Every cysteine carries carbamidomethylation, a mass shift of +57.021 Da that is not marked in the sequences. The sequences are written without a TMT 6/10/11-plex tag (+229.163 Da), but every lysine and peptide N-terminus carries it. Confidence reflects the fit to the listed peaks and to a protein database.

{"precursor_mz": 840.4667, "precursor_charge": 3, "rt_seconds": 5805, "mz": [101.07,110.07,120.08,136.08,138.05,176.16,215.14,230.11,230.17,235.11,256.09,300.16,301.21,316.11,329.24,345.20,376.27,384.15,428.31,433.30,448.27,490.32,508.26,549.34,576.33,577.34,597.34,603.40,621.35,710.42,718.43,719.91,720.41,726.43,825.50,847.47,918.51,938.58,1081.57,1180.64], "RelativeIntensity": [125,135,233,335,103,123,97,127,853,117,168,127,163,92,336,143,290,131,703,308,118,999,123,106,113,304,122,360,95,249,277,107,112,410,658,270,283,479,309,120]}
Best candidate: VVPGSGVLN(deam)GTQVYAEDLGGK [leaning, 75%]; alternatively VVPGSGVLNGTQVYAEDLGGK via the M+1 peak [doubtful, 10%]; alternatively VVPGSGVLNGTQ(deam)VYAEDLGGK [doubtful, 5%]
Source protein: Polymeric immunoglobulin receptor (PIGR, A0A9L0T780); Protein positions: 227-247
Matched peaks, taking the likeliest candidate: Imm-Q at 101.07, Imm-Y at 136.08, int. TQ at 230.11, cleaved tag at 230.17, int. YA at 235.11, int. AED at 316.11, b1 at 329.24, y1 at 376.27, b2 at 428.31, y2 at 433.30, y3 at 490.32, y4 at 603.40, y5 at 718.43, b6 at 726.43, b7 at 825.50, y6 at 847.47, y7 at 918.51, b8 at 938.58, y8 at 1081.57, y9 at 1180.64

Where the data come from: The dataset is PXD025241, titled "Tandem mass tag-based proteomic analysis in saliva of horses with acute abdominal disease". Source species: Equus caballus. Cleaved with trypsin. Which instrument? Q Exactive Plus.